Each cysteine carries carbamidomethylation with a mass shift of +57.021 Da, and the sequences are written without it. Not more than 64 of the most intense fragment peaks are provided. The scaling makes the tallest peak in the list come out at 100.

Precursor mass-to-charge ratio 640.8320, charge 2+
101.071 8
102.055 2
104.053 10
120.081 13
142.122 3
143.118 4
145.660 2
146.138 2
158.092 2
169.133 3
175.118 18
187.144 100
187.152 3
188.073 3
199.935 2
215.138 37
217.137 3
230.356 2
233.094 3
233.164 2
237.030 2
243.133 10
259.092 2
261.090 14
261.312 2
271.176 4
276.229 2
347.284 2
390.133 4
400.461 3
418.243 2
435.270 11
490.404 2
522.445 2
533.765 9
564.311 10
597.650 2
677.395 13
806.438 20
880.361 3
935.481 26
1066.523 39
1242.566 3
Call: TLMEELEFLR - 0.99
Monoisotopic mass: 1279.6482 Da; Precursor error: +1.0 ppm; Matched intensity: 85%; Backbone bonds with an ion: 7 of 9; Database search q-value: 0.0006; Protein: BMA-IFB-1, isoform b (bma-ifb-1, A0A0J9XVJ6); Position in protein: 251-260; Measured neutral mass: 1279.649 Da; Peptide ends: one end was not made by the enzyme; Order not fixed by the main ion series: T1-L2, F8-L9
Interpreted peaks: immonium E = 102.06 | immonium M = 104.05 | immonium F = 120.08 | y1-NH3 = 158.09 | y1 = 175.12 | a2 = 187.14 | b2 = 215.14 | int ME-CO = 233.09 | int EL = 243.13 | int EE = 259.09 | int ME = 261.09 | y2-NH3 = 271.18 | int MEE = 390.13 | y3-NH3 = 418.24 | y3 = 435.27 | y8++ = 533.77 | y4 = 564.31 | y5 = 677.40 | y6 = 806.44 | y7 = 935.48 | y8 = 1066.52

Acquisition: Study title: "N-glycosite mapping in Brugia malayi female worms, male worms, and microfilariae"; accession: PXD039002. Biological source: Brugia malayi. Sample conditions: material: whole worms; time: adult female; treatment: PNGase F deglycosylation in 18O water; extract: total tryptic peptides (no enrichment). The digest was prepared with trypsin. The instrument was Q Exactive, and the fragmentation method was HCD.